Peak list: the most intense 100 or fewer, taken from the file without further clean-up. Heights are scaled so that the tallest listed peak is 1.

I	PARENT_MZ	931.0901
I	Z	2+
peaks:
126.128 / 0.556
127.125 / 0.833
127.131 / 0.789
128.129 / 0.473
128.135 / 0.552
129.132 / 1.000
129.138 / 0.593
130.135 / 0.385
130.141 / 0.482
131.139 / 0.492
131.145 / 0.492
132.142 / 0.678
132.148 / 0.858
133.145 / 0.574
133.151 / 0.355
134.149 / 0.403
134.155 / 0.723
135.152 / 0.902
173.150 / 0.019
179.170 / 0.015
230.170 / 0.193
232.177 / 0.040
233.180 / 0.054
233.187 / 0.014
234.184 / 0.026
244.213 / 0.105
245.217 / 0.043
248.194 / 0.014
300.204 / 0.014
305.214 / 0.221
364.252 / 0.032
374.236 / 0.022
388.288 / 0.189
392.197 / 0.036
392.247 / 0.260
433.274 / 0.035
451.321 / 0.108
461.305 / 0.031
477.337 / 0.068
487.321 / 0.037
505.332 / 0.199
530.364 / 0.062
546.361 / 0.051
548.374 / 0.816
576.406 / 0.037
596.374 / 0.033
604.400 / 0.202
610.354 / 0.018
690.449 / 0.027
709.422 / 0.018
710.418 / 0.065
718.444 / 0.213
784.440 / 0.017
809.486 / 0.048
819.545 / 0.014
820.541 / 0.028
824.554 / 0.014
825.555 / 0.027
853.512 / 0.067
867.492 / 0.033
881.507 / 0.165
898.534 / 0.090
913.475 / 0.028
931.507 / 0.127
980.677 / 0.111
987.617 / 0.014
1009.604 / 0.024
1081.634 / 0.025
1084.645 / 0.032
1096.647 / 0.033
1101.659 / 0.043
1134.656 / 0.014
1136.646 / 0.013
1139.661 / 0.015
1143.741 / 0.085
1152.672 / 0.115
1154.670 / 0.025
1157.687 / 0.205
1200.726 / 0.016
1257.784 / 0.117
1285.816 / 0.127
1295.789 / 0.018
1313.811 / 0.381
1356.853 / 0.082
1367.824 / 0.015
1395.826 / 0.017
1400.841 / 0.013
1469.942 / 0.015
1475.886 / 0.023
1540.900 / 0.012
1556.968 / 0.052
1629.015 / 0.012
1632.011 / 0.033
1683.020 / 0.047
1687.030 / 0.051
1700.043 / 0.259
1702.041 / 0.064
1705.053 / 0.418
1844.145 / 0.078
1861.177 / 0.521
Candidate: (+304.21)-SIVNYK(+304.21)PK(+304.21)
Probability correct: 0.99
Modified residues: a TMTpro tag on the N-terminus, a TMTpro tag on K6 and a TMTpro tag on K8
Elemental formula: C68[13C]21H148N14[15N]6O21
Monoisotopic mass: 1860.1655 Da
Cleavages seen: 7 of 7
Species: Homo sapiens
Fragment matches: 129.132 tag reporter; 135.152 tag reporter; 132.148 tag reporter; 127.125 tag reporter; 548.374 y2; 127.131 tag reporter; 134.155 tag reporter; 132.142 tag reporter; 129.138 tag reporter; 133.145 tag reporter; 126.128 tag reporter; 128.135 tag reporter; 1861.177 parent; 131.139 tag reporter; 131.145 tag reporter; 130.141 tag reporter; 128.129 tag reporter; 134.149 tag reporter; 130.135 tag reporter; 1313.811 b6; 133.151 tag reporter; 392.247 b1; 305.214 tag ion; 718.444 b4; 604.400 b3; 505.332 b2; 881.507 b5; 1285.816 a6; 1257.784 y5; 980.677 y3; 451.321 y1; 1143.741 y4; 1356.853 y6; 477.337 a2; 853.512 a5; 710.418 internal-NYK(+304.21); 530.364 y2-18; 809.486 internal-VNYK(+304.21); 576.406 a3; 487.321 b2-18; 596.374 internal-YK(+304.21); 364.252 a1; 690.449 a4; 1295.789 b6-18; 1469.942 y7

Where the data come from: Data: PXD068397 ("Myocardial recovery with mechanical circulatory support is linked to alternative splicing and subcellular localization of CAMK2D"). The sample comes from Homo sapiens. The peptides result from digestion with trypsin. Measured on Q Exactive HF-X. Peaks come from MaxQuant's processed lists, in which most multiply charged fragments are given as 1+.